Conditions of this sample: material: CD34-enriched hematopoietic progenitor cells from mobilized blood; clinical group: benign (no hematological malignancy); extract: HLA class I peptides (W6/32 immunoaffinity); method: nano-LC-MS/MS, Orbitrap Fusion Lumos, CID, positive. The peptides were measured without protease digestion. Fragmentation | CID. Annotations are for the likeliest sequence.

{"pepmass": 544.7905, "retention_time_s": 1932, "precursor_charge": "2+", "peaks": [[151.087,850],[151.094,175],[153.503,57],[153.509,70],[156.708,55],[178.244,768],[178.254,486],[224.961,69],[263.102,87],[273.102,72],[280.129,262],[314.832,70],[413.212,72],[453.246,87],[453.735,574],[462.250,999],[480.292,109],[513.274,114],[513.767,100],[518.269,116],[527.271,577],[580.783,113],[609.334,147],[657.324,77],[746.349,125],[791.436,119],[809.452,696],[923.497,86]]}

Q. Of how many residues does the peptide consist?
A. It has 9 residues.

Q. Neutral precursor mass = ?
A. 1087.566 Da, which is the difference m/z − 1.00728 multiplied by 2.

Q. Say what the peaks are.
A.
280.13 y2
746.35 y6
480.29 b4
609.33 b5
809.45 b7
923.50 b8
462.25 b8²⁺
263.10 y2-NH3
791.44 b7-H2O
453.25 b8-H2O²⁺
453.74 b8-NH3²⁺

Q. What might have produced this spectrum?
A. KTLHETVNF
How sure: 99%

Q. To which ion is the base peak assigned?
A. The ion observed at m/z 462.250 is b8²⁺. It represents the first 8 residues (KTLHETVN), charge 2+.

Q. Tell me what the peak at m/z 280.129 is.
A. You are looking at y2 at m/z 280.129, which corresponds to the last 2 residues (NF), charge 1+.